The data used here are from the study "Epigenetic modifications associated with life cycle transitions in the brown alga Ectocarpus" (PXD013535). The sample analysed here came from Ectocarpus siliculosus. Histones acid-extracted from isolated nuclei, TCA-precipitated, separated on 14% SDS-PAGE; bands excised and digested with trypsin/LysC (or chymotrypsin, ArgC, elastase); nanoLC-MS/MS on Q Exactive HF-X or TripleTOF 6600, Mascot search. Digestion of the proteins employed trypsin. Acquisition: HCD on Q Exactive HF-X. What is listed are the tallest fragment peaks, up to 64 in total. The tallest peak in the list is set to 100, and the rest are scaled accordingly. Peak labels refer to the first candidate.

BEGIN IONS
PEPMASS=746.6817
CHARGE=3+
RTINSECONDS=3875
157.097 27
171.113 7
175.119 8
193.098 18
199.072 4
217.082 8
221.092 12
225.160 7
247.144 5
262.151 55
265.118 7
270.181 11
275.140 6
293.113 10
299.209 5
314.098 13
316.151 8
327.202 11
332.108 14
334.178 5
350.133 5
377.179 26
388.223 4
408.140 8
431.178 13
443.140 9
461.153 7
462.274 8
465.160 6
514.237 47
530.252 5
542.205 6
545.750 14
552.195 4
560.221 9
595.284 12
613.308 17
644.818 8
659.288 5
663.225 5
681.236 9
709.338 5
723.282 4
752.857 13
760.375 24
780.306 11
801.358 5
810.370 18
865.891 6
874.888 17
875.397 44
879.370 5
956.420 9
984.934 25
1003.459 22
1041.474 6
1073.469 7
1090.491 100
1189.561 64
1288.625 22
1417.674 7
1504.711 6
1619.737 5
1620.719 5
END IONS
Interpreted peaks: b2 at 157.097 | int LG at 171.113 | y1 at 175.119 | int GY-CO at 193.098 | int SE-H2O at 199.072 | int SE at 217.082 | int GY at 221.092 | int FV at 247.144 | y2 at 262.151 | int YE-CO at 265.118 | b3 at 270.181 | int YE at 293.113 | a4 at 299.209 | int EDS-H2O at 314.098 | int SEV at 316.151 | b4 at 327.202 | int EDS at 332.108 | int LGY at 334.178 | int GYE at 350.133 | y3 at 377.179 | int YED at 408.140 | int DSEV at 431.178 | int EDSE at 461.153 | int GYED at 465.160 | y4 at 514.237 | y9++ at 545.750 | y10++ at 595.284 | y5 at 613.308 | y11++ at 644.818 | y12++ at 709.338 | y13++ at 752.857 | y6 at 760.375 | y14-H2O++ at 801.358 | y14++ at 810.370 | y15-H2O++ at 865.891 | y15++ at 874.888 | y7 at 875.397 | y16++ at 956.420 | y17++ at 984.934 | y8 at 1003.459 | y18++ at 1041.474 | y9-NH3 at 1073.469 | y9 at 1090.491 | y10 at 1189.561 | y11 at 1288.625 | y12 at 1417.674 | y13 at 1504.711 | y14 at 1619.737
Peptide: GVLGYEDSEVVSQDFVHDSR 0.99
Formula: C96H144N26O36; Error: -0.2 ppm; Share of listed intensity explained: 89%; Protein: Glyceraldehyde 3-phosphate dehydrogenase alternative name: imm downregulated 12 (GAP, D7FMT2); Protein positions: 249-268; Protein's organism: Ectocarpus siliculosus; Residues whose order the peaks leave open: G1-V2